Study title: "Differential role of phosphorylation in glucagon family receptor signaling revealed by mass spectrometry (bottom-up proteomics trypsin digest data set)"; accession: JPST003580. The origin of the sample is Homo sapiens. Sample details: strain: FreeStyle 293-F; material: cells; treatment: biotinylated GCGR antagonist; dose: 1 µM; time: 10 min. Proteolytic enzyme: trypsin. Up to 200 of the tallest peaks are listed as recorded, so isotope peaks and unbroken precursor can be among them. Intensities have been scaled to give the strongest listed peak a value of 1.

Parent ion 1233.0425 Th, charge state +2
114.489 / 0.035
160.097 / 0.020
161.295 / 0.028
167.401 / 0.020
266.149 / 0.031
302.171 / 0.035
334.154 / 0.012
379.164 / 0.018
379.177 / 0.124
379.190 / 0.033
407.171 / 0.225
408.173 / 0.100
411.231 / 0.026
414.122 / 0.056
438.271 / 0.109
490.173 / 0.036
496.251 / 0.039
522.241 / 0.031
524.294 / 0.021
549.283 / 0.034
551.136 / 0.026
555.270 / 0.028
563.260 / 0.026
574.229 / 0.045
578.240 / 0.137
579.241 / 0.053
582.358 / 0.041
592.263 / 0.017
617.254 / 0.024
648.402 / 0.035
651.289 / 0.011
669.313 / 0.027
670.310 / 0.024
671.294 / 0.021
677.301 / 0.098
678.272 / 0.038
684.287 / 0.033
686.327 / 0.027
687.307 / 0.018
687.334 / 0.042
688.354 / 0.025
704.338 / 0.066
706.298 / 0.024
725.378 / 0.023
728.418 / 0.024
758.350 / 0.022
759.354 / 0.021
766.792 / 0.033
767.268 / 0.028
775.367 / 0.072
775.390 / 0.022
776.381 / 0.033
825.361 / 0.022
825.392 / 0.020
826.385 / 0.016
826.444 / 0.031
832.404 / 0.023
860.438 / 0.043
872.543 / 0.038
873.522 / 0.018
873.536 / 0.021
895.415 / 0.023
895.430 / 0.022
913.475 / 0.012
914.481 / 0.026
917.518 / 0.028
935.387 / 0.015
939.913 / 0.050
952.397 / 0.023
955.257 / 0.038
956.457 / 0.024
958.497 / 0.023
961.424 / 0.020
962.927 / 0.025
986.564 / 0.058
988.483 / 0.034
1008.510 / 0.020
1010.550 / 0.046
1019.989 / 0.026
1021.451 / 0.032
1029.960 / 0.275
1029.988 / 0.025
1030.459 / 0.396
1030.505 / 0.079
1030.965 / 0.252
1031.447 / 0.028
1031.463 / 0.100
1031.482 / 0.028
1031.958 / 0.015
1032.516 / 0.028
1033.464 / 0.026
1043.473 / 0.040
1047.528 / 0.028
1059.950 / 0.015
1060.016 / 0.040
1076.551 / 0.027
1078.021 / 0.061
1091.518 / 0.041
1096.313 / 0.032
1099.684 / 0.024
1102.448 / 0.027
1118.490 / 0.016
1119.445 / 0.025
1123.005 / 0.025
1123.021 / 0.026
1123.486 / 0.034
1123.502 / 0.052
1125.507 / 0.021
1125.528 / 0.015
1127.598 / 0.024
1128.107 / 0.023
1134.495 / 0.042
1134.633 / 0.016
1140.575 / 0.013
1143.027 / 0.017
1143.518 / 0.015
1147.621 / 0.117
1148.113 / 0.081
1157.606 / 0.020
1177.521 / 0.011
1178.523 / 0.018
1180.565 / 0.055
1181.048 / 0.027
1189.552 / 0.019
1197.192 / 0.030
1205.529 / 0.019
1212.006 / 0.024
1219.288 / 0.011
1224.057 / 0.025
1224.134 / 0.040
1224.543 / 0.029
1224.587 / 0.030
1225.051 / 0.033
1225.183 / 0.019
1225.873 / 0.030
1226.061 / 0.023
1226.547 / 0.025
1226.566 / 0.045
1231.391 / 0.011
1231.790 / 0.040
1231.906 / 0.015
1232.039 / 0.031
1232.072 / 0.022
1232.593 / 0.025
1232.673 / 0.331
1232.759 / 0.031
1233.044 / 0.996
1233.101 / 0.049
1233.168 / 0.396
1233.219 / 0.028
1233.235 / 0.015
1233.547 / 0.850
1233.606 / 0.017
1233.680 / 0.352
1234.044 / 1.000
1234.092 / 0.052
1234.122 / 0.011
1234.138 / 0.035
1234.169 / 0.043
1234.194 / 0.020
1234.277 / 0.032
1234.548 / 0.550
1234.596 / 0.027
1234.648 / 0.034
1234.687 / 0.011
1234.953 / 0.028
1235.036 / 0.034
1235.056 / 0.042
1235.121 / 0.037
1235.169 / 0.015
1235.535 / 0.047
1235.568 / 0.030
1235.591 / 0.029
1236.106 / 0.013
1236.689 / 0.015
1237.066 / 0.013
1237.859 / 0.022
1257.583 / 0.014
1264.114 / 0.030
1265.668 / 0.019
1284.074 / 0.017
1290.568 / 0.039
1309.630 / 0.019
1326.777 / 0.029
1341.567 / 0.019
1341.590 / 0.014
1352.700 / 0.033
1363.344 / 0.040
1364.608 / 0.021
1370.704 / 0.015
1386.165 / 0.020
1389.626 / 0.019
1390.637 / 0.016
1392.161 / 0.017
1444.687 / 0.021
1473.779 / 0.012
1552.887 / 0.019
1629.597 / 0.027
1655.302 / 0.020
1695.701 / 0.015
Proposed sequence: [Carbamidomethyl]-YWPSLAGEDTYTEAFVDSGGDK
Conf.: 0.40
Competing matches: anything else (0.60)
Precursor neutral mass: 2464.070 Da
Assigned peaks: p^2+ (1233.044) | y20^2+ isotope (1030.459) | y20^2+ (1029.960) | y20^2+ 2nd isotope (1030.965) | b2 (407.171) | y6 (578.240) | a2 (379.177) | b2 isotope (408.173) | y20^2+ 3rd isotope (1031.463) | y7 (677.301) | b6 (775.367) | b5 (704.338) | y6 isotope (579.241) | y21^2+ isotope (1123.502) | p-NH3^2+ isotope (1225.051) | y20-NH3^2+ (1021.451) | p-NH3^2+ (1224.543) | b5-H2O (686.327) | y11^2+ (563.260) | y21^2+ (1123.005) | p-H2O^2+ (1224.057) | b7 (832.404) | y9 (895.415) | y11 (1125.507) | b8 (961.424) | y13 (1389.626) | y13 isotope (1390.637) | b10 (1177.521)